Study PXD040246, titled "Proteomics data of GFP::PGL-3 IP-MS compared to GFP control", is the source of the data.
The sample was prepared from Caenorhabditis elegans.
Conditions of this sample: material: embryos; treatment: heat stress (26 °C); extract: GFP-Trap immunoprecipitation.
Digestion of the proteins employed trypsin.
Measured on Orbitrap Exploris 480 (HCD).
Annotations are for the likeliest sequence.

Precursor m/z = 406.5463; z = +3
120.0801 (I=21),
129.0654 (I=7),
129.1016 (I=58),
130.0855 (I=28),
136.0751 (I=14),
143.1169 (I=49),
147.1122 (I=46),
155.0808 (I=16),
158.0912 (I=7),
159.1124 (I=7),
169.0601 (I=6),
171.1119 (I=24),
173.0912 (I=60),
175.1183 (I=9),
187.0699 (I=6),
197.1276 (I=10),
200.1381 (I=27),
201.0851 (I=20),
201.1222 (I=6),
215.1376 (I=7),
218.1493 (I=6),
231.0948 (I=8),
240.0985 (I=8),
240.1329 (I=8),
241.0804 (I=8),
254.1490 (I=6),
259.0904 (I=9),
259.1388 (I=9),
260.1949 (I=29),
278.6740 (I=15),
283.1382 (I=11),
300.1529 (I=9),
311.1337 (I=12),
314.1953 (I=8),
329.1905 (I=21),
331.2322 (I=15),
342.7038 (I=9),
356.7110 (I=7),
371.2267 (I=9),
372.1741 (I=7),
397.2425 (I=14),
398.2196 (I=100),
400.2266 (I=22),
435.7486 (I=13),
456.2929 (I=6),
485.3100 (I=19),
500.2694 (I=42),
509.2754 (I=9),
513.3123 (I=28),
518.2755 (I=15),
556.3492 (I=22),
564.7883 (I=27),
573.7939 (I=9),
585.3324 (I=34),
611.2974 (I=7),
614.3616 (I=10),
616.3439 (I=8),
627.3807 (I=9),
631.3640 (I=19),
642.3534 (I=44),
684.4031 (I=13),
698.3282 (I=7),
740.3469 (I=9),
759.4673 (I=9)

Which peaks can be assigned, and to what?
147.1122: y1; 260.1949: y2; 518.2755: y4; 631.3640: y5; 759.4673: y6; 509.2754: y8++; 573.7939: y9++; 201.0851: b2; 129.1016: y1-H2O; 130.0855: y1-NH3; 371.2267: y3-H2O; 500.2694: y4-H2O; 435.7486: y7-H2O++; 564.7883: y9-H2O++; 173.0912: a2; 372.1741: internal-LEE

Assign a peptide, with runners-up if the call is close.
1. AEEEKLEEIK (confidence 99%)

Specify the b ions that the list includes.
b2.

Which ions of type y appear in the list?
y1, y2, y4, y5, y6, y8 and y9.

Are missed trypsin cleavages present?
1, located after K5.